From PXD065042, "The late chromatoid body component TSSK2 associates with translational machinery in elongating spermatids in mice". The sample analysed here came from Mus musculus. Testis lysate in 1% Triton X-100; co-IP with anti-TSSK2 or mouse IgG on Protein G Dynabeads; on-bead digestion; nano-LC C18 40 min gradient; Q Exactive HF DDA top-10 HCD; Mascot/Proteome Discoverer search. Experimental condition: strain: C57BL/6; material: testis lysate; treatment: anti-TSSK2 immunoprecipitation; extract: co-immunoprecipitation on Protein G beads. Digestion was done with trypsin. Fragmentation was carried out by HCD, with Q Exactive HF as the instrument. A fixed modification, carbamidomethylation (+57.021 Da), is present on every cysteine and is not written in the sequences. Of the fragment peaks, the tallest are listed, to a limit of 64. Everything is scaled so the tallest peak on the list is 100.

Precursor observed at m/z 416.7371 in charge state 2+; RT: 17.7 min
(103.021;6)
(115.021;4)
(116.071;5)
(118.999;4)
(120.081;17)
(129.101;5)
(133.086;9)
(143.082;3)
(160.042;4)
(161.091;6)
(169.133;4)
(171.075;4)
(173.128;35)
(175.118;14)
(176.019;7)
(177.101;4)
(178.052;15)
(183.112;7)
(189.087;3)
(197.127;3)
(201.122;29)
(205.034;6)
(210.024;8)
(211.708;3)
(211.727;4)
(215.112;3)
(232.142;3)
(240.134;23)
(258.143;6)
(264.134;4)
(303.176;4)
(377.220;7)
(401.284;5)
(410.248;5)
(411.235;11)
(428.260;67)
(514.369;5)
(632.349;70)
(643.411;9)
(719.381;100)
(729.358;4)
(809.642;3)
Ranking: {"ISGFPVGR": "99%"}
Elemental formula: C38H61N11O10
Theoretical neutral mass: 831.4603 Da
Error: -0.8 ppm
Explained intensity: 74%
Bonds covered: 6 of 7
Stretches of unproven order: P5-V6
Interpreted peaks:
y1: 175.118
y2: 232.142
y4: 428.260
y6: 632.349
y7: 719.381
b2: 201.122
b3: 258.143
y2-NH3: 215.112
y4-H2O: 410.248
y4-NH3: 411.235
b2-H2O: 183.112
b3-H2O: 240.134
a2: 173.128
internal PV-CO: 169.133
internal PV: 197.127
imm. F: 120.081